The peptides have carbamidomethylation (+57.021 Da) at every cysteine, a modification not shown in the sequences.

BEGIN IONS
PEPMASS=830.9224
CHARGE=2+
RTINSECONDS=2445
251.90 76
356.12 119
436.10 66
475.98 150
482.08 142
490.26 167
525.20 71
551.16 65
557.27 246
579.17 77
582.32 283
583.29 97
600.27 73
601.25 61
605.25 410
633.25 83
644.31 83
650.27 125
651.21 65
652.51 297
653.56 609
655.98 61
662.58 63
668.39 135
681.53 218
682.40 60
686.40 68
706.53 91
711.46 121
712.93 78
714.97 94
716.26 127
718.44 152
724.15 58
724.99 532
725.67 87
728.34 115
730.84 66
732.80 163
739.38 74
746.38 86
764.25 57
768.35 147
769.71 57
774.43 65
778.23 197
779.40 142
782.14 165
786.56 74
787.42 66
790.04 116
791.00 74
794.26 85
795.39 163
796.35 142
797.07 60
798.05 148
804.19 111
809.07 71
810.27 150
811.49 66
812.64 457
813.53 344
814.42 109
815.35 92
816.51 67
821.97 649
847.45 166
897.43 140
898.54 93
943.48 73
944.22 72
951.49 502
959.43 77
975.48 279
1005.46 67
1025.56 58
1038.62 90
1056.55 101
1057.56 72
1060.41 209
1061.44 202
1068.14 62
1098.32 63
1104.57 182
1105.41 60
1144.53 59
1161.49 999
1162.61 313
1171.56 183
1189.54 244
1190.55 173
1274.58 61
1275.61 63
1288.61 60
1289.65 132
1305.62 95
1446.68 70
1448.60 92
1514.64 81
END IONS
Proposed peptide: LVSSIGEQEIDSQQK (0.99)
PTMs: none
Chemical formula: C69H117N19O28
Theoretical neutral mass: 1659.8315 Da
Precursor mass error: -0.8 ppm
Share of listed intensity explained: 37%
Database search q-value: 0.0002
Residues the ladder does not order: S12-Q14
Fragment matches: y4 490.26 | y5 605.25 | y6 718.44 | y7 847.45 | y8 975.48 | y9 1104.57 | y10 1161.49 | y11 1274.58 | y12^2 681.53 | y13 1448.60 | y13^2 724.99 | y14^2 774.43 | b6 557.27 | b7 686.40 | b9 943.48 | b10 1056.55 | b11 1171.56 | b14 1514.64 | y10-NH3 1144.53 | b7-H2O 668.39 | b10-H2O 1038.62 | prec-H2O^2 821.97 | b10 iso1 1057.56 | y9 iso1 1105.41 | y10 iso1 1162.61

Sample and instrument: Proteins were digested with trypsin. Fragmentation: CID. Fragment tolerance: 0.5 m/z.